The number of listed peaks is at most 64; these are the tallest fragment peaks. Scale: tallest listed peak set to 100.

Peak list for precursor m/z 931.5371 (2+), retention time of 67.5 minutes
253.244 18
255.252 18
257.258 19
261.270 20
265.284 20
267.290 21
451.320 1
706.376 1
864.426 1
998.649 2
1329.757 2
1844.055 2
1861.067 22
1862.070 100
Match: [+304.2071]-LDSEDK[+304.2071]DK[+304.2071] (0.90)
Chemical formula: C62[13C]21H139N13[15N]6O27
Mass error: -1.0 ppm
Cleavages seen: 3 of 7
What each peak is: 451.320 (y(1)), 706.376 (b(7)^2), 864.426 (b(5)), 998.649 (y(3)), 1329.757 (y(6)), 1862.070 (p)

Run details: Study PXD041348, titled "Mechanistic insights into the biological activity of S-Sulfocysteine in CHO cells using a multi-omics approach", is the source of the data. Organism: Cricetulus griseus. Sample conditions: run type: fraction series; strain: CHO-K1 GS; material: cells; extract: tryptic peptides, high pH reversed-phase fraction; fraction: fraction 2. The proteins were cleaved with trypsin. Mass spectrometer: timsTOF Pro.